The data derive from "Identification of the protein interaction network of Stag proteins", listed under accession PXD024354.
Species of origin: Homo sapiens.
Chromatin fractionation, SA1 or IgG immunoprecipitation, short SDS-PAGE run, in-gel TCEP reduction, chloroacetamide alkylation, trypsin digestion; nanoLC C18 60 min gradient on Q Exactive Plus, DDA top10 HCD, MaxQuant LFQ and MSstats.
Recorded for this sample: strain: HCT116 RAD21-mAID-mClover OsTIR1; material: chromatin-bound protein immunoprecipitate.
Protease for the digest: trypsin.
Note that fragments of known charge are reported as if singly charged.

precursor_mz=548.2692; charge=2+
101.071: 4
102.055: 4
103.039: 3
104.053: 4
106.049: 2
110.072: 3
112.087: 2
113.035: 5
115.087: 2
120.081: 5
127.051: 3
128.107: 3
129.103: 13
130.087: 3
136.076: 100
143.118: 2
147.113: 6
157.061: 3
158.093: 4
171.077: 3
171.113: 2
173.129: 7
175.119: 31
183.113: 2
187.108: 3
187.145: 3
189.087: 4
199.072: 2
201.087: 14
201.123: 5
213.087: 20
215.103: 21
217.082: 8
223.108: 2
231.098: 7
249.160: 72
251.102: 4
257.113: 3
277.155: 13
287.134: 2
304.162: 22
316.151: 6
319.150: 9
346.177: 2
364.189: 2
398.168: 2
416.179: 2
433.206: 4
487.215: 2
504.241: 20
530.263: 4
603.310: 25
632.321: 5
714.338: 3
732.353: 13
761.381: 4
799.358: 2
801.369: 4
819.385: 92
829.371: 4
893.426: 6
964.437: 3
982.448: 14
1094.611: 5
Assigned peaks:
102.055: immonium E
112.087: immonium R-NH3
136.076: immonium Y
143.118: int(VA-CO)
158.093: y(1)-NH3
171.113: int(VA)
175.119: y(1)
189.087: int(SE-CO)
199.072: int(SE-H2O)
201.087: int(AE)
217.082: int(SE)
223.108: int(YS-CO)
249.160: a(2)
251.102: int(YS)
277.155: b(2)
287.134: y(2)-NH3
304.162: y(2)
316.151: int(SEV)
346.177: b(3)-H2O
364.189: b(3)
416.179: y(3)-NH3
433.206: y(3)
487.215: y(4)-NH3
504.241: y(4)
603.310: y(5)
714.338: y(6)-H2O
732.353: y(6)
801.369: y(7)-H2O
819.385: y(7)
964.437: y(8)-H2O
982.448: y(8)
Suggested sequence: LYSEVAEER
Match confidence: 99%
Competing matches: none close
Modifications: none
Elemental formula: C47H74N12O18
Calculated monoisotopic mass: 1094.5244 Da
Error: -0.5 ppm
Cleavages seen: 8 of 8
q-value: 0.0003
Species: Homo sapiens
Order taken from the database: none